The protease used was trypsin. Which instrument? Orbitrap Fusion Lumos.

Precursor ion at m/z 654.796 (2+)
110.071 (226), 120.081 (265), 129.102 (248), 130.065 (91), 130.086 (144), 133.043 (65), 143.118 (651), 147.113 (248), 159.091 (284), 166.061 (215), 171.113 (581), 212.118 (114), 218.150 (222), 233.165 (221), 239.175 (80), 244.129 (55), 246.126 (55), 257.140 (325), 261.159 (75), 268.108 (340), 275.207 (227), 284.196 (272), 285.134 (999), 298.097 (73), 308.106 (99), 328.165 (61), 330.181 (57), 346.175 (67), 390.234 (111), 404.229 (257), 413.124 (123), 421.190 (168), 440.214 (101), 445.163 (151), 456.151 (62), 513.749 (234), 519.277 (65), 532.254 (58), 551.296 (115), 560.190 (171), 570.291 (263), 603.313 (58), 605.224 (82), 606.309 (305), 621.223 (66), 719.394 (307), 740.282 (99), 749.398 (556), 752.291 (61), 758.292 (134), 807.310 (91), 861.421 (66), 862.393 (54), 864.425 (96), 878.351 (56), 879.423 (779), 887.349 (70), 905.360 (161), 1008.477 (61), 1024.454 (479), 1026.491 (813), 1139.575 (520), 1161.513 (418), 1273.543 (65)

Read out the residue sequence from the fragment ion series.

The precursor is at m/z 654.796, its charge is 2+, and its neutral mass is 1307.577 Da.

Series: y; read from: C-terminus; start: water plus a proton (19.018):
y1 147.113: +128.095 = K
y2 218.150: +71.037 = A
y3 404.229: +186.079 = W
y4 551.296: +147.067 = F
y6 749.398: +198.102 = a gap consistent with P + T
y7 864.425: +115.027 = D
y8 1024.454: +160.029 = C(+57.02)
y9 1161.513: +137.059 = H
Subtracting the last y ion from MH+: 147.07 = F

From the N-terminus, the b series, with one proton (1.007) as its origin:
b2 285.134: +284.127 = a gap consistent with F + H
b3 445.163: +160.029 = C(+57.02)
b4 560.190: +115.027 = D
b6 758.292: +198.102 = a gap consistent with P + T
b7 905.360: +147.068 = F
Subtracting water and the last b ion from MH+: 385.21 = a gap of unknown composition

These singly charged ions give only part of the sequence: FHC(cam)D<198.102>FWAK.

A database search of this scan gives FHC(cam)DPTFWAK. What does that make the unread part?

PT weighs 198.100, for the gap of 198.102.
Whole peptide: calculated 1307.576 Da, measured 1307.577.

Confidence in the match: very high, 99%
Annotation:
110.071 → imm H
120.081 → imm F
129.102 → y1-H2O
130.086 → y1-NH3
133.043 → imm C(cam)
147.113 → y1
159.091 → imm W
218.150 → y2
257.140 → a2
285.134 → b2
328.165 → int. PTF-H2O
346.175 → int. PTF
404.229 → y3
413.124 → int. HC(cam)D
445.163 → b3
532.254 → int. PTFW
551.296 → y4
560.190 → b4
740.282 → b6-H2O
749.398 → y6
758.292 → b6
864.425 → y7
887.349 → b7-H2O
905.360 → b7
1024.454 → y8
1161.513 → y9